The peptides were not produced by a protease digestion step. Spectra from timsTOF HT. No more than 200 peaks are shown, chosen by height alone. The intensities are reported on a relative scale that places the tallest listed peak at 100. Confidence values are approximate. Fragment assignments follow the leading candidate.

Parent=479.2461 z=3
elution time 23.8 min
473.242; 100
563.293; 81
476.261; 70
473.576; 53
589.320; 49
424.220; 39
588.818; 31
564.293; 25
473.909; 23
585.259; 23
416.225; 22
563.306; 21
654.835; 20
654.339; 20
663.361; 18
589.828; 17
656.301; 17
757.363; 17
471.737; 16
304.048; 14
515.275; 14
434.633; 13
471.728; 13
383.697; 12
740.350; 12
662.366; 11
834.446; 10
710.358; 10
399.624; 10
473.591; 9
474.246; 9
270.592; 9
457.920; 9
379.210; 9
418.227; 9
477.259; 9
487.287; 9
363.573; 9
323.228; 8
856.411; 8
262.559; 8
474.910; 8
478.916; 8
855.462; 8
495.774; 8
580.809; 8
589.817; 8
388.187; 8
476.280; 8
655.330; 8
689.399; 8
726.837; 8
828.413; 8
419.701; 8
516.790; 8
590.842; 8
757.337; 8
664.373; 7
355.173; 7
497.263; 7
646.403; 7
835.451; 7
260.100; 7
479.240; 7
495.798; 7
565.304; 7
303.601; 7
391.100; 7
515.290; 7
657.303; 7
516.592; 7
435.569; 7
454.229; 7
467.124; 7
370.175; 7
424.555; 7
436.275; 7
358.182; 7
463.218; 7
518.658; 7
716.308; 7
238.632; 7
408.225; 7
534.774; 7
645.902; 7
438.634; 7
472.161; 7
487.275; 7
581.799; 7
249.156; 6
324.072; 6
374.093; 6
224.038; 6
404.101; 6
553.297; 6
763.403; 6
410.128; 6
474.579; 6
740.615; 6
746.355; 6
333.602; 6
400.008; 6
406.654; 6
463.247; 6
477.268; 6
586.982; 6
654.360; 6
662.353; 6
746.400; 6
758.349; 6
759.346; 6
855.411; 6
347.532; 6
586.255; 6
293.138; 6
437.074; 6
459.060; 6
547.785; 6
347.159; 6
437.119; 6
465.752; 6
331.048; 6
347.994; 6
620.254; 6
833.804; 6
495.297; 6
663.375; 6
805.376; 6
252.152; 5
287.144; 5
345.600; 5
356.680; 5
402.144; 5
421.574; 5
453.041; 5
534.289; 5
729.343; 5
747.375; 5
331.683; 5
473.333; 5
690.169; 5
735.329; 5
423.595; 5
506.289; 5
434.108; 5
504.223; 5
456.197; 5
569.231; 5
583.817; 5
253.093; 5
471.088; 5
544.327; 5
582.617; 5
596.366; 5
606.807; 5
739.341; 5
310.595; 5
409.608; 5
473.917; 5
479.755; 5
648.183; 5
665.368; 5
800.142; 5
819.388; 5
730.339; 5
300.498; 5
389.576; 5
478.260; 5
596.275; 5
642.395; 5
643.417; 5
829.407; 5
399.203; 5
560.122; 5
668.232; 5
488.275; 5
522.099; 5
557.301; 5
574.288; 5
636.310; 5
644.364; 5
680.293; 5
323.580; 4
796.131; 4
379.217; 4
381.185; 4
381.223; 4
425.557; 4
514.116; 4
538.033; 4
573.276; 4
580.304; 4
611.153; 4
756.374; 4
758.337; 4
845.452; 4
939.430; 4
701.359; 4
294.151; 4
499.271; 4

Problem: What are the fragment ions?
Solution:
238.632 → y_4²⁺
293.138 → b_4-NH3²⁺
331.683 → y_6²⁺
379.210 → y_3
471.737 → b_8-H2O²⁺
473.242 → prec-H2O³⁺
473.576 → prec-H2O³⁺ 13C
473.909 → prec-H2O³⁺ 13C2
474.246 → prec-H2O³⁺ 13C3
476.261 → y_4
477.268 → y_4 13C
495.774 → y_9²⁺
515.275 → internal WRAT
563.293 → y_5
564.293 → y_5 13C
580.304 → y_10-NH3²⁺
585.259 → b_4-NH3
588.818 → y_10²⁺
654.339 → y_11²⁺
654.835 → y_11²⁺ 13C
655.330 → y_11²⁺ 13C2
656.301 → b_5-NH3
657.303 → b_5-NH3 13C
662.366 → y_6
663.375 → y_6 13C
756.374 → b_6-H2O
757.337 → b_6-NH3
758.337 → b_6-NH3 13C
763.403 → y_7
834.446 → y_8
835.451 → y_8 13C
856.411 → b_7-NH3

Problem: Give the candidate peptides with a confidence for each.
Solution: QMWRATVSPGRF [0.99]

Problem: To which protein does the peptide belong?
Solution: Transmembrane protein 177 (Tmem177, Q8BPE4), residues 300 to 311.

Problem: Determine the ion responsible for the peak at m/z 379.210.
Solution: What appears at m/z 379.210 is y_3, namely the last 3 residues (GRF), charge 1+.

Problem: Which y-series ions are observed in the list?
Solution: y3, y4, y5, y6, y7, y8, y9, y10 and y11.

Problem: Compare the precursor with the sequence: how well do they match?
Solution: The calculated value is m/z 479.2470, and the resulting error is -1.8 ppm.